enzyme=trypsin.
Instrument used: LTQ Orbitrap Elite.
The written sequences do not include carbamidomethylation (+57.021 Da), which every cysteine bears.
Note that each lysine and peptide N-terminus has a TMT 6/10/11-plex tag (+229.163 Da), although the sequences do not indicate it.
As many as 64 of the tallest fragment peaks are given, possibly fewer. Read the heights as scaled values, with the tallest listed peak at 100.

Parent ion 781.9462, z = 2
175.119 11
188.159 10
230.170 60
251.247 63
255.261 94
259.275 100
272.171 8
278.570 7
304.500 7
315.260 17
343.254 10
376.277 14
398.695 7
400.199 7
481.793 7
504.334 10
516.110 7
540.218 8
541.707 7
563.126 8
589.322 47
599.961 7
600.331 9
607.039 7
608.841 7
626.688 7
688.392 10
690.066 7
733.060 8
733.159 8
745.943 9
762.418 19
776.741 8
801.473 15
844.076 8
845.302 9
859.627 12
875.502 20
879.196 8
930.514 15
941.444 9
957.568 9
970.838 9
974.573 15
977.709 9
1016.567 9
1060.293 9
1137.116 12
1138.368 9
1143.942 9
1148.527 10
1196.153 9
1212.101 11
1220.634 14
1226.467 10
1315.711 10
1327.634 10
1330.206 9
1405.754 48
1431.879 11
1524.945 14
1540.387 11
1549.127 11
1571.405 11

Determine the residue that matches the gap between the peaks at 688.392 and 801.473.
Taking the difference yields 113.081, in agreement with leucine or isoleucine (L/I), residue mass 113.084.

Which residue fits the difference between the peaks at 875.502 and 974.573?
The separation is 99.071, consistent with valine (V) at residue mass 99.068.

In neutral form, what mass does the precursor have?
1561.878 Da = 2 × (m/z − 1.00728).

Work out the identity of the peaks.
230.170 cleaved tag | 589.322 b3 | 875.502 y6 | 762.418 y5 | 315.260 a1 | 801.473 b5 | 930.514 b6 | 974.573 y7 | 376.277 y1 | 1220.634 y9 | 343.254 b1 | 504.334 y3 | 688.392 b4

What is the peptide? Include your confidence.
IMDVLEEGAK
Estimated confidence: secure